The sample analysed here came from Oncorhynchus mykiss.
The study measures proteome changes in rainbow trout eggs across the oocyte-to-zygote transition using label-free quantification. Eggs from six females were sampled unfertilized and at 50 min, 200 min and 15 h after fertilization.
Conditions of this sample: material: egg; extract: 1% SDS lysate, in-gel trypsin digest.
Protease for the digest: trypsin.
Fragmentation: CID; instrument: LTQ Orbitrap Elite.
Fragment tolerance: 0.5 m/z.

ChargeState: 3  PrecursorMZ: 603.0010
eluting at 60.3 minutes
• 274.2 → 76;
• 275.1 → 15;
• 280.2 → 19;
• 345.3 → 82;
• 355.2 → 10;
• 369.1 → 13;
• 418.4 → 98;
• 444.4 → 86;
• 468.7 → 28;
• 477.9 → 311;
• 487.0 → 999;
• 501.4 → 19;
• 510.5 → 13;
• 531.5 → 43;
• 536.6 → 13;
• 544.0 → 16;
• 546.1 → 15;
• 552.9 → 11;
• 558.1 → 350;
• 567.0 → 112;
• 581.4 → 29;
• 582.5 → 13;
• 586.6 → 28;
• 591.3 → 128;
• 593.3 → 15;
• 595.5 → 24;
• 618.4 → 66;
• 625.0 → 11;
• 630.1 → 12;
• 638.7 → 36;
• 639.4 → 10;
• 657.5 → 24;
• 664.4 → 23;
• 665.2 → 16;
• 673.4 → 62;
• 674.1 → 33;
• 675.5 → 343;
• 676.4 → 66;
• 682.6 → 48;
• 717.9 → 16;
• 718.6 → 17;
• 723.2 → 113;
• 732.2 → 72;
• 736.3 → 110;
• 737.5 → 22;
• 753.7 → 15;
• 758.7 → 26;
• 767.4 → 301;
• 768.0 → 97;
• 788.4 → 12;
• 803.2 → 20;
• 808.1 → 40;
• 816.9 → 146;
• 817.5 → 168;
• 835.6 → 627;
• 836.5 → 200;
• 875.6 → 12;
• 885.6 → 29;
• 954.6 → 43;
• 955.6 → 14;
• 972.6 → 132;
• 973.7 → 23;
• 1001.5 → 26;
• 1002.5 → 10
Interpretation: HWILDAVPSIGSSVAVR, probability 0.99
Precursor error: +1.3 ppm; Explained intensity: 79%; Observed mass: 1805.981 Da; Order not shown by the fragments: H1-A6, P8-I10
Marked peaks:
• 274.2 → 76 "y2";
• 275.1 → 15 "none";
• 280.2 → 19 "none";
• 345.3 → 82 "y3";
• 355.2 → 10 "none";
• 369.1 → 13 "none";
• 418.4 → 98 "b7(2+)";
• 444.4 → 86 "y4";
• 468.7 → 28 "none";
• 477.9 → 311 "y10-H2O(2+)";
• 487.0 → 999 "y10(2+)";
• 501.4 → 19 "none";
• 510.5 → 13 "none";
• 531.5 → 43 "y5";
• 536.6 → 13 "none";
• 544.0 → 16 "none";
• 546.1 → 15 "none";
• 552.9 → 11 "none";
• 558.1 → 350 "b10-H2O(2+)";
• 567.0 → 112 "b10(2+)";
• 581.4 → 29 "none";
• 582.5 → 13 "none";
• 586.6 → 28 "none";
• 591.3 → 128 "none";
• 593.3 → 15 "none";
• 595.5 → 24 "b11(2+)";
• 618.4 → 66 "y6";
• 625.0 → 11 "none";
• 630.1 → 12 "none";
• 638.7 → 36 "none";
• 639.4 → 10 "none";
• 657.5 → 24 "y7-H2O";
• 664.4 → 23 "none";
• 665.2 → 16 "none";
• 673.4 → 62 "b13-H2O(2+)";
• 674.1 → 33 "none";
• 675.5 → 343 "y7";
• 676.4 → 66 "y7 iso1";
• 682.6 → 48 "b13(2+)";
• 717.9 → 16 "none";
• 718.6 → 17 "none";
• 723.2 → 113 "b14-H2O(2+)";
• 732.2 → 72 "b14(2+)";
• 736.3 → 110 "b6";
• 737.5 → 22 "b6 iso1";
• 753.7 → 15 "none";
• 758.7 → 26 "none";
• 767.4 → 301 "b15(2+)";
• 768.0 → 97 "none";
• 788.4 → 12 "none";
• 803.2 → 20 "none";
• 808.1 → 40 "b16-H2O(2+)";
• 816.9 → 146 "b16(2+)";
• 817.5 → 168 "none";
• 835.6 → 627 "b7 or y16(2+)";
• 836.5 → 200 "none";
• 875.6 → 12 "none";
• 885.6 → 29 "none";
• 954.6 → 43 "y10-H2O";
• 955.6 → 14 "y10-H2O iso1";
• 972.6 → 132 "y10";
• 973.7 → 23 "y10 iso1";
• 1001.5 → 26 "none";
• 1002.5 → 10 "none"